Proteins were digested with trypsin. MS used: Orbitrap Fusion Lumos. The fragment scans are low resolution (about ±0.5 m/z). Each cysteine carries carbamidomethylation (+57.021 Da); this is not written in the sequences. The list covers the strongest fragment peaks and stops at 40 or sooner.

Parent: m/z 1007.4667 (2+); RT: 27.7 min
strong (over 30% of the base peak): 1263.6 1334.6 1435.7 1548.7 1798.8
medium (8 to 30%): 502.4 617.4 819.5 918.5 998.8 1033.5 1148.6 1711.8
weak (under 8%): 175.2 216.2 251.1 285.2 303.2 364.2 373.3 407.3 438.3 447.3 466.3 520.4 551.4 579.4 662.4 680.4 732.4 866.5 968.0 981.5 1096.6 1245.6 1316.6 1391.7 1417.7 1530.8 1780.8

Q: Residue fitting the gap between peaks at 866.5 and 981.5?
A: They sit 115.0 apart, and that matches aspartate (D) (residue mass 115.0).

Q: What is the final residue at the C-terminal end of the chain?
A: R, that is, arginine.

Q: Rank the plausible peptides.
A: SKSYLTADDDVSDDEVVR
Confidence: firm, 99%

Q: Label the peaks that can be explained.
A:
  175.2 y1
  373.3 y3
  502.4 y4
  617.4 y5
  732.4 y6
  819.5 y7
  918.5 y8
  1033.5 y9
  1148.6 y10
  1263.6 y11
  1334.6 y12
  1435.7 y13
  1548.7 y14
  1711.8 y15
  1798.8 y16
  216.2 b2
  303.2 b3
  466.3 b4
  579.4 b5
  680.4 b6
  866.5 b8
  981.5 b9
  1096.6 b10
  1245.6 y11-H2O
  1316.6 y12-H2O
  1417.7 y13-H2O
  1530.8 y14-H2O
  1780.8 y16-H2O
  285.2 b3-H2O
  662.4 b6-H2O
  438.3 a4
  551.4 a5
  998.8 p-H2O++

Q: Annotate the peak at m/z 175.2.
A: What appears at m/z 175.2 is y1, namely the last residue (R), charge 1+.